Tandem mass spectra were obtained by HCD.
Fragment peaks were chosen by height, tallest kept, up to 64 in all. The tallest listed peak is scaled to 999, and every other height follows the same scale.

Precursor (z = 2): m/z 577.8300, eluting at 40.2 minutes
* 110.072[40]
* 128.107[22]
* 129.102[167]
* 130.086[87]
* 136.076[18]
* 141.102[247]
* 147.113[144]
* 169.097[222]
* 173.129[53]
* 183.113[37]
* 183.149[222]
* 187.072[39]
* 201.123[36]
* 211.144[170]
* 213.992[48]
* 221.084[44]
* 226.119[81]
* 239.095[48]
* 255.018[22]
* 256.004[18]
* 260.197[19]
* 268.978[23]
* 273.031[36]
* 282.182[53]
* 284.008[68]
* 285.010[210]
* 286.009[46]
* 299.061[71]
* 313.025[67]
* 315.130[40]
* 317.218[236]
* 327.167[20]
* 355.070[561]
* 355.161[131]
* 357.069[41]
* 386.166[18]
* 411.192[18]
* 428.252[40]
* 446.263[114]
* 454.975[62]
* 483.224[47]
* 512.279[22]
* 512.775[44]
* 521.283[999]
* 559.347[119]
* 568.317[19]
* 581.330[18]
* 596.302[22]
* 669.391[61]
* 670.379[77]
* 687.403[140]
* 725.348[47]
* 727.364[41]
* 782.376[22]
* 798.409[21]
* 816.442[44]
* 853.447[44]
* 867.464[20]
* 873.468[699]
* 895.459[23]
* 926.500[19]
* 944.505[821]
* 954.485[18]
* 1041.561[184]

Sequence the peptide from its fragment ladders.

The precursor appears at m/z 577.8300 with charge 2+; its neutral mass is 1153.645 Da.

y series, read from the C-terminus, beginning at water plus a proton (19.018):
y1 147.113: +128.095 = K
y2 260.197: +113.084 = L/I
y3 317.218: +57.021 = G
y4 446.263: +129.045 = E
y5 559.347: +113.084 = L/I
y6 687.403: +128.056 = Q
y7 816.442: +129.039 = E
y8 873.468: +57.026 = G
y9 944.505: +71.037 = A
y10 1041.561: +97.056 = P
Step from the last y ion to MH+: 113.09 = L/I

b ions read from the N-terminal end; the starting point is a proton (1.007):
b2 211.144: +210.137 = a gap that may be L/I + P (this step gives no order)
b3 282.182: +71.038 = A
b? 596.302: +314.120 = a gap that may be Q + W (this step gives no order)
b? 895.459: +299.157 = a gap that may be L/I + W (this step gives no order)
The last b ion falls 241.18 short of MH+ minus water, which corresponds to a gap that may be K + L/I (this step gives no order)

The match is the peptide LPAGEQLEGLK. Its calculated mass is 1153.634 Da. The ladders do not distinguish L from I.

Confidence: 0.90
Annotated peaks:
147.113,y1
260.197,y2
317.218,y3
446.263,y4
559.347,y5
687.403,y6
816.442,y7
873.468,y8
944.505,y9
1041.561,y10
521.283,y10^2
211.144,b2
282.182,b3
596.302,b6
895.459,b9
129.102,y1-H2O
130.086,y1-NH3
428.252,y4-H2O
669.391,y6-H2O
670.379,y6-NH3
926.500,y9-H2O
512.279,y10-H2O^2
512.775,y10-NH3^2
183.149,a2
867.464,a9
141.102,int. PA-CO
169.097,int. PA
187.072,int. GE
226.119,int. PAG
315.130,int. GEQ
355.161,int. PAGE
386.166,int. AGEQ
483.224,int. PAGEQ